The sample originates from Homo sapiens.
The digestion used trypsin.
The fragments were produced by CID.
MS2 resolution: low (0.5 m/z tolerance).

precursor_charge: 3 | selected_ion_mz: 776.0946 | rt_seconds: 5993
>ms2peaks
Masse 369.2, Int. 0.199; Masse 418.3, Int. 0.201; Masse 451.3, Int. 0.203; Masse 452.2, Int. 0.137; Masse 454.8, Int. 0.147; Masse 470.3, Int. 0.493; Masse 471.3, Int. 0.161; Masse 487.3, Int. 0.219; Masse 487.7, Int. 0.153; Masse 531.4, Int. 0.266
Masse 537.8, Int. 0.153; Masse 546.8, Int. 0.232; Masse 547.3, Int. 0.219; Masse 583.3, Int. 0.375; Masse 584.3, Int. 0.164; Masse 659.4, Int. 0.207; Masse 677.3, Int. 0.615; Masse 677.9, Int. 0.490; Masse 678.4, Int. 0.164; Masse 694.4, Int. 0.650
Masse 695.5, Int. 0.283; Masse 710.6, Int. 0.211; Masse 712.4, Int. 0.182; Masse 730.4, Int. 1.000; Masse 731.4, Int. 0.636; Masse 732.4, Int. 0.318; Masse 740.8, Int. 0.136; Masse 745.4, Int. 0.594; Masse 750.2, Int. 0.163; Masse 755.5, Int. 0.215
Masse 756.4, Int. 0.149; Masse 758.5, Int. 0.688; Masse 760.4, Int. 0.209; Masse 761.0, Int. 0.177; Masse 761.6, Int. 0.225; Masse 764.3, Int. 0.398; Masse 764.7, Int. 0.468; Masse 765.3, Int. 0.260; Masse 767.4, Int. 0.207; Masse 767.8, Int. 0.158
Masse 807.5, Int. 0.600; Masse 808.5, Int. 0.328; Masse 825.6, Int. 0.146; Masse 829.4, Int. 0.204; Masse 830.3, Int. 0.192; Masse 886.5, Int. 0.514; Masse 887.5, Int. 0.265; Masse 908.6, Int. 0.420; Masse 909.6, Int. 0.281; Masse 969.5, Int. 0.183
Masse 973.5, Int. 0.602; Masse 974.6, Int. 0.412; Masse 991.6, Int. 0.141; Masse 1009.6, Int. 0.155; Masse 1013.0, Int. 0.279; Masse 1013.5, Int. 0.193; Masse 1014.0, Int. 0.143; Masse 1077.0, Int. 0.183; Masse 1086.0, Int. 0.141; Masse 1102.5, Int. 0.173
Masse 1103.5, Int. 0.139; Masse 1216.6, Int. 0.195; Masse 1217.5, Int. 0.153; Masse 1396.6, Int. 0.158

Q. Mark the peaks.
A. y3 (369.2), y4 (470.3), y5 (583.3), y6 (730.4), y7 (829.4), y8 (886.5), y9 (973.5), y9++ (487.3), y10 (1102.5), y11 (1216.6), y12++ (659.4), y14++ (760.4), b1 (418.3), b2 (531.4), b3 (694.4), b4 (807.5), b5 (908.6), b6 (1009.6), b9++ (677.3), b6-H2O (991.6), y4 isotope (471.3), y5 isotope (584.3), b3 isotope (695.5), b4 isotope (808.5), y8 isotope (887.5), b5 isotope (909.6), y9 isotope (974.6), y10 isotope (1103.5), y11 isotope (1217.5)

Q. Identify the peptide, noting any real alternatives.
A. [TMTpro]-LLYLTTTNESGVFITGHR
Posterior probability: 99%
Other contenders: nothing close

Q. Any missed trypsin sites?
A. Missed cleavages: none.

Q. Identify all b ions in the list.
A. b1, b2, b3, b4, b5, b6 and b9.

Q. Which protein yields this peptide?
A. RPA-related protein RADX (RADX, Q6NSI4), residues 455 to 472.